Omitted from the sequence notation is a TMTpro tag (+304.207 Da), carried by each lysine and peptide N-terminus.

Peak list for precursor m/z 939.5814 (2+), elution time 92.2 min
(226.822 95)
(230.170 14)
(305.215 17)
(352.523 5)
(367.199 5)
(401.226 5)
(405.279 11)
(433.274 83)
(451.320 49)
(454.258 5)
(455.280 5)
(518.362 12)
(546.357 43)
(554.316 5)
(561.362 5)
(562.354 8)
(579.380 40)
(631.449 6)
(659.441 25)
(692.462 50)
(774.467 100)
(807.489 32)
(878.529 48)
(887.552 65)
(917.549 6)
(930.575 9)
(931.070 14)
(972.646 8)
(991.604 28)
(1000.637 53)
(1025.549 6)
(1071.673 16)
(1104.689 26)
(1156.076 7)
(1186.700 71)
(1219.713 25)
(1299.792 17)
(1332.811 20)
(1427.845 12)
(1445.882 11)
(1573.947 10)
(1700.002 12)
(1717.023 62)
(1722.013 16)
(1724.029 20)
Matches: {"QILDLLADIQK": "firm"}
Formula: C73[13C]14H150N16[15N]4O24
Calculated monoisotopic mass: 1877.1483 Da
Precursor mass error: -0.0 ppm
Share of listed intensity explained: 76%
Species: Bdellovibrio bacteriovorus
Identified fragments: 774.47 -> b4; 433.27 -> b1; 1186.70 -> b8; 887.55 -> b5; 1000.64 -> b6; 692.46 -> y3; 451.32 -> y1; 878.53 -> y5; 546.36 -> b2; 579.38 -> y2; 807.49 -> y4; 991.60 -> y6; 1104.69 -> y7; 659.44 -> b3; 1219.71 -> y8; 1332.81 -> y9; 305.22 -> whole tag; 1299.79 -> b9; 1071.67 -> b7; 931.07 -> prec-NH3²⁺; 1427.85 -> b10; 518.36 -> a2; 405.28 -> a1; 1445.88 -> y10; 930.58 -> prec-H2O²⁺; 562.35 -> y2-NH3; 972.65 -> a6; 631.45 -> a3

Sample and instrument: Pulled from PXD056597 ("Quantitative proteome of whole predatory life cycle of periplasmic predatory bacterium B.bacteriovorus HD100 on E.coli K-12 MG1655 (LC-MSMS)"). The sample was sourced from Bdellovibrio bacteriovorus HD100. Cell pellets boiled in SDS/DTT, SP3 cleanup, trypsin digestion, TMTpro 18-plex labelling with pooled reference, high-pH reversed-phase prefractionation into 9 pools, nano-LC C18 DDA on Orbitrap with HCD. Sample details: strain: HD100 and K-12 MG1655; material: cell pellet; genotype: wild type; medium: Ca/HEPES buffer. The peptides come from proteins digested with trypsin. Instrument | Orbitrap Fusion Lumos.